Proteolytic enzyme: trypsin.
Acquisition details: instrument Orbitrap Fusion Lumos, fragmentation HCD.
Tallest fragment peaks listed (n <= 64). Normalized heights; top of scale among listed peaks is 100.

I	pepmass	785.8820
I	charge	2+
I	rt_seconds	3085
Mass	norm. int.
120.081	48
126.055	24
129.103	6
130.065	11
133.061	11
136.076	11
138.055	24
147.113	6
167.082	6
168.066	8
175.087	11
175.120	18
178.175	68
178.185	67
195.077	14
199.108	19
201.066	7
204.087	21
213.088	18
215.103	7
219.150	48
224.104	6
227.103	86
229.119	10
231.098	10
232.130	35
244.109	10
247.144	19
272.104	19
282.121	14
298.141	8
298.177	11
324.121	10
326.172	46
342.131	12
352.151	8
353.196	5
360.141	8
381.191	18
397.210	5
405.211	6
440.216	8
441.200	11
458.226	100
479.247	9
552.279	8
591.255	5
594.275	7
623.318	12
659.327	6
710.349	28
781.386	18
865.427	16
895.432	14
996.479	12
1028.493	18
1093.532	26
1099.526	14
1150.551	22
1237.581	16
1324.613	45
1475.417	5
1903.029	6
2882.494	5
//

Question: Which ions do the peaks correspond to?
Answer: {"y1": 175.120, "y3": 405.211, "y4": 552.279, "y5": 623.318, "y6": 710.349, "y7": 781.386, "y8": 895.432, "y9": 996.479, "y10": 1093.532, "y11": 1150.551, "y12": 1237.581, "y13": 1324.613, "b2": 247.144, "a2": 219.150, "imm F": 120.081}

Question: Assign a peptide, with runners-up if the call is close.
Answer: FVSSGPTNASAFTER - 99%